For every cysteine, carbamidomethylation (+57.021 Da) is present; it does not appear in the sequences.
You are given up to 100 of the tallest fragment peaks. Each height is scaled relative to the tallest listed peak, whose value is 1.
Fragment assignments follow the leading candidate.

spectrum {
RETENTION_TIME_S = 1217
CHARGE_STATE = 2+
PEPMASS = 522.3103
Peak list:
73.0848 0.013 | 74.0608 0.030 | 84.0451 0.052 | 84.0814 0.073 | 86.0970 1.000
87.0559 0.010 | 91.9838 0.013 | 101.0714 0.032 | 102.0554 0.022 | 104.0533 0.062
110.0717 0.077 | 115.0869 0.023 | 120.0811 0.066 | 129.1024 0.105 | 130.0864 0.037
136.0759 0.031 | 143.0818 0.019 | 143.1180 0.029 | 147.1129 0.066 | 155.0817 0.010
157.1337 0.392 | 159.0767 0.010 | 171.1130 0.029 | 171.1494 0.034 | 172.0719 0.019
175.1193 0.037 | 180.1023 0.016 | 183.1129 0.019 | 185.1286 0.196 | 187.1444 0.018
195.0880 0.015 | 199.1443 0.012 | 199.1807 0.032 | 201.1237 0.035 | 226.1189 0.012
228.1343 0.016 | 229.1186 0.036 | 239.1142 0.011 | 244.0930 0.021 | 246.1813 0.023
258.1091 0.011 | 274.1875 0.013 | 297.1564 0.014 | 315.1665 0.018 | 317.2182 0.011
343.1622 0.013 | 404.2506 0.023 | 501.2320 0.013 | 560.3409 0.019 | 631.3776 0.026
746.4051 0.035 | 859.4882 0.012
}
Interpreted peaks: 147.1129 -> y1 +K; 246.1813 -> y2 +V; 317.2182 -> y3 +A; 404.2506 -> y4 +S; 560.3409 -> y6 +GV; 631.3776 -> y7 +A; 746.4051 -> y8 +D; 859.4882 -> y9 +I; 185.1286 -> b2 +AL; 129.1024 -> y1-H2O; 130.0864 -> y1-NH3; 157.1337 -> a2; 143.1180 -> int AV-CO; 159.0767 -> int SA; 171.1130 -> int AV; 201.1237 -> int ID-CO; 228.1343 -> int AGV; 229.1186 -> int ID; 244.0930 -> int DAG; 315.1665 -> int AGVS; 343.1622 -> int DAGV; 84.0814 -> imm(K-NH3); 86.0970 -> imm(L/I)
Call: ALIDAGVSAVK
Estimated probability: 99%
PTMs: none | Monoisotopic mass: 1042.6023 Da | Mass error: +3.6 ppm | Explained intensity: 75% | Cleavages seen: 8 of 10 | Protein match: Inosine-5'-monophosphate dehydrogenase (guaB, A0A289G9X3) | Protein's organism: Vibrio anguillarum | Measured neutral mass: 1042.606 Da | Residues whose order the peaks leave open: A1-L2, G6-V7

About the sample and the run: Origin (species): Vibrio anguillarum. Proteolysis: trypsin. Data were collected with HCD fragmentation on Q Exactive.